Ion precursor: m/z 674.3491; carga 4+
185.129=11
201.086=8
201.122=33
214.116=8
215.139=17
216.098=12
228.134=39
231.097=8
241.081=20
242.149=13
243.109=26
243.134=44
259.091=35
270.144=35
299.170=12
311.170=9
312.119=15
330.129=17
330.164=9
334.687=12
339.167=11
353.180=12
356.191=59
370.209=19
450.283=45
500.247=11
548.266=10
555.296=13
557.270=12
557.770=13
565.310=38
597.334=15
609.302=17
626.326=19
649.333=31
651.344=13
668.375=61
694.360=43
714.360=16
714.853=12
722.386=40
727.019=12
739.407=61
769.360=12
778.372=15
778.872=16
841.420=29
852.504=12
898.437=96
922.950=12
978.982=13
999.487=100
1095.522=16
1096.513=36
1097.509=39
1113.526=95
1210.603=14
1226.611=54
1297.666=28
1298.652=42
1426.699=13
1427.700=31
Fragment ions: 450.28 = y(3) +FKR; 565.31 = y(4) +D; 694.36 = y(5) +E; 841.42 = y(6) +F; 898.44 = y(7) +G; 999.49 = y(8) +T; 500.25 = y(8)^2; 1113.53 = y(9) +N; 557.27 = y(9)^2; 1226.61 = y(10) +L; 1297.67 = y(11) +A; 649.33 = y(11)^2; 1426.70 = y(12) +E; 778.37 = y(13)^2 +E; 228.13 = b(2) +LN; 356.19 = b(3) +Q; 597.33 = b(5) +IQ; 668.38 = b(6) +A; 739.41 = b(7) +A; 852.50 = b(8) +L; 1095.52 = y(9)-H2O; 1096.51 = y(9)-NH3; 548.27 = y(9)-H2O^2; 769.36 = y(13)-H2O^2; 339.17 = b(3)-NH3; 651.34 = b(6)-NH3; 722.39 = b(7)-NH3; 185.13 = AL internal; 201.09 = EA internal; 201.12 = LS internal; 215.14 = LE-CO internal; 216.10 = NT internal; 231.10 = EE-CO internal; 241.08 = EE-H2O internal; 242.15 = QI internal; 243.11 = NQ internal; 243.13 = LE internal; 259.09 = EE internal; 299.17 = ALN internal; 312.12 = EEA-H2O internal; 330.13 = EEA internal; 330.16 = SLE internal; 370.21 = QIQ internal; 557.77 = y(9)^2+i; 778.87 = y(13)^2+i; 1097.51 = y(9)-NH3+i
Sequence: LNQIQAALSSLEEALNTGFEDFKR
Assignment confidence: very strong
Precursor mass error: +0.5 ppm
Share of listed intensity explained: 83%
Backbone bonds with an ion: 17 of 23
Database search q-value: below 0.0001
Protein match: SHOOT1 protein (SHOOT1, Q9AT39)
Observed mass: 2693.367 Da
Order taken from the database: L1-N2, I4-Q5, S9-L11, F22-R24

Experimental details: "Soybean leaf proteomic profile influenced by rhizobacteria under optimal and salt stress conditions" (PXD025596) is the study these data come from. This one is from Glycine max. Soybean seeds were inoculated with the rhizobacteria Rhizobium sp. SL42, Hydrogenophaga sp. SL48, or both, with or without Bradyrhizobium japonicum, and grown under optimal or 150 mM NaCl conditions. Leaf proteomes were compared between inoculated and control plants to study growth promotion and salt stress responses. The sample: material: leaf; setting: growth chamber, vermiculite; time: 28 days after planting. Digestion protease: trypsin. Spectrometer: Q Exactive HF.